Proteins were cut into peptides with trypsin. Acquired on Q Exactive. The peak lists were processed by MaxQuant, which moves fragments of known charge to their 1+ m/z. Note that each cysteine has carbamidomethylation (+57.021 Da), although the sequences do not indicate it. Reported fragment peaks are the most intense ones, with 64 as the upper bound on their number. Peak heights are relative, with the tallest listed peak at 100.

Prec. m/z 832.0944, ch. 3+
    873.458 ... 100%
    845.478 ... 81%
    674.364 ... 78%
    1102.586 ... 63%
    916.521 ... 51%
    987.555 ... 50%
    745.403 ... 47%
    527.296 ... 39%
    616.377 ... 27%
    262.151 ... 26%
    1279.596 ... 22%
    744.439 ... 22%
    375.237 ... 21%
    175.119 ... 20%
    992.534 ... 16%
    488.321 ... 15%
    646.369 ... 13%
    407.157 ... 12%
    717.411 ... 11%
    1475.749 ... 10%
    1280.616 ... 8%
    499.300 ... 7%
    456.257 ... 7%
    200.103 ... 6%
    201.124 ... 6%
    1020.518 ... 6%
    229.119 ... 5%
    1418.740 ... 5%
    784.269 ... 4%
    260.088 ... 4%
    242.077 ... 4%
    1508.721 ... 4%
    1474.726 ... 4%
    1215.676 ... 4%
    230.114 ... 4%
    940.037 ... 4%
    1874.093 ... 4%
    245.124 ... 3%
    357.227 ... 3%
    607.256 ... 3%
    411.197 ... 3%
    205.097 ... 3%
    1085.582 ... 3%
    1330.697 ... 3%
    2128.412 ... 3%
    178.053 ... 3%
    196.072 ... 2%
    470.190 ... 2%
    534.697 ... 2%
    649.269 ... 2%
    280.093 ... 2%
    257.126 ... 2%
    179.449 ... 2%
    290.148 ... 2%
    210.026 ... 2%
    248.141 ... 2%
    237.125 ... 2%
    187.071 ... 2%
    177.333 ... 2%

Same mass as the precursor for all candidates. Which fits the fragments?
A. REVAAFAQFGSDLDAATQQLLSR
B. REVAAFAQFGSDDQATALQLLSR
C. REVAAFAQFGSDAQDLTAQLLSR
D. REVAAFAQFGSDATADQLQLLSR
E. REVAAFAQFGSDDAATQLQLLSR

REVAAFAQFGSDLDAATQQLLSR, labeled A.

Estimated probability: 99%
Ion assignments: 175.119: y1, 187.071: internal DA, 200.103: internal AQ, 201.124: internal LS, 205.097: internal FG, 229.119: internal EV, 230.114: internal TQ, 242.077: internal GSD-H2O, 245.124: y2-NH3, 257.126: internal QQ, 260.088: internal GSD, 262.151: y2, 290.148: internal AAF, 357.227: a3, 375.237: y3, 407.157: internal FGSD, 456.257: b4, 488.321: y4, 499.300: a5, 527.296: b5, 616.377: y5, 646.369: a6, 674.364: b6, 744.439: y6, 745.403: b7, 845.478: y7, 873.458: b8, 916.521: y8, 987.555: y9, 992.534: a9, 1020.518: b9, 1102.586: y10, 1215.676: y11, 1279.596: b12, 1330.697: y12, 1474.726: y14